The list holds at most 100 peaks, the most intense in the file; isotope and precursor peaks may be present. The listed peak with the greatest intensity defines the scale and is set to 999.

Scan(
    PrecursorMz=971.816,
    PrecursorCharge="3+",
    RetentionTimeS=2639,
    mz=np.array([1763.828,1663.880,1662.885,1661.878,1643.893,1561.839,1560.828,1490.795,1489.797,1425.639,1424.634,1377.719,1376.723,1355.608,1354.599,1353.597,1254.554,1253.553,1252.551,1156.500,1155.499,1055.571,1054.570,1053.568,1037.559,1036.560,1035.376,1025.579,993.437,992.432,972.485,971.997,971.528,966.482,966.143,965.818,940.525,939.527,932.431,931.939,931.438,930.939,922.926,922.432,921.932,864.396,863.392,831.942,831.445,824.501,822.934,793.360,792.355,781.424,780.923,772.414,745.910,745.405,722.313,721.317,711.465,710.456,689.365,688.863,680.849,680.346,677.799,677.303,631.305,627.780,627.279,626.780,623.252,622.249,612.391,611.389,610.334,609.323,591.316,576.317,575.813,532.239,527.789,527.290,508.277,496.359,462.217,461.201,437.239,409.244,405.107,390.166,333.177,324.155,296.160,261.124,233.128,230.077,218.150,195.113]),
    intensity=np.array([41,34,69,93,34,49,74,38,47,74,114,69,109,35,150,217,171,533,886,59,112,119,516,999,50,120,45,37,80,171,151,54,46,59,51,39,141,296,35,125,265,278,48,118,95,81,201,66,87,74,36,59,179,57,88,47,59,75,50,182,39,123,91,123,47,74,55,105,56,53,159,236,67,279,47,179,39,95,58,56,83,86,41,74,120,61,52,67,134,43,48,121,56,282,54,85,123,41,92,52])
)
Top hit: IRILDVNDNPPELATPYEAAVC[Carbamidomethyl]EDAK (high)
PTMs: carbamidomethylation on C22
Monoisotopic mass: 2912.4226 Da
Intensity explained: 93%
Precursor neutral mass: 2912.426 Da
Order taken from the database: I1-L4, P11-E12, A25-K26
Identified fragments:
ion	m/z
int PP	195.113
y(2)	218.150
int ND	230.077
int PY-CO	233.128
int PY	261.124
int PPE	324.155
y(3)	333.177
int PYE	390.166
int C[Carbamidomethyl]ED	405.107
int PPEL	437.239
int PYEA	461.201
y(4)	462.217
b(4)	496.359
int PPELA	508.277
b(9)^2+	527.290
b(9)^2+ isotope	527.789
int PYEAA	532.239
b(10)^2+	575.813
b(10)^2+ isotope	576.317
int PPELAT	609.323
b(5)	611.389
b(5) isotope	612.391
y(5)	622.249
y(5) isotope	623.252
y(11)^2+	626.780
y(11)^2+ isotope	627.279
y(11)^2+ 2nd isotope	627.780
int PYEAAV	631.305
y(12)^2+	677.303
y(12)^2+ isotope	677.799
b(12)-NH3^2+	680.346
b(12)-NH3^2+ isotope	680.849
b(12)^2+	688.863
b(12)^2+ isotope	689.365
b(6)	710.456
b(6) isotope	711.465
y(6)	721.317
b(13)^2+	745.405
b(13)^2+ isotope	745.910
b(14)-NH3^2+	772.414
b(14)^2+	780.923
b(14)^2+ isotope	781.424
y(7)	792.355
y(7) isotope	793.360
b(15)-NH3^2+	822.934
b(7)	824.501
b(15)^2+	831.445
b(15)^2+ isotope	831.942
y(8)	863.392
y(8) isotope	864.396
y(17)-H2O^2+	921.932
y(17)-NH3^2+	922.432
y(17)-NH3^2+ isotope	922.926
y(17)^2+	930.939
y(17)^2+ isotope	931.438
y(17)^2+ 2nd isotope	931.939
b(8)	939.527
b(8) isotope	940.525
parent-H2O^3+	965.818
y(9)	992.432
y(9) isotope	993.437
a(9)	1025.579
b(9)	1053.568
b(9) isotope	1054.570
b(9) 2nd isotope	1055.571
y(10)	1155.499
y(10) isotope	1156.500
y(11)	1252.551
y(11) isotope	1253.553
y(11) 2nd isotope	1254.554
y(12)	1353.597
y(12) isotope	1354.599
y(12) 2nd isotope	1355.608
b(12)	1376.723
b(12) isotope	1377.719
y(13)	1424.634
y(13) isotope	1425.639
b(13)	1489.797
b(13) isotope	1490.795
b(14)	1560.828
b(14) isotope	1561.839
b(15)-H2O	1643.893
b(15)	1661.878
b(15) isotope	1662.885
b(15) 2nd isotope	1663.880
y(16)	1763.828

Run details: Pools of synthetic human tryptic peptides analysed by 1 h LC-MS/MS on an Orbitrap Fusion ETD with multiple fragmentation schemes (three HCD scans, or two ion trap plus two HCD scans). Peptide fragmentation: HCD. Material: synthetic peptides.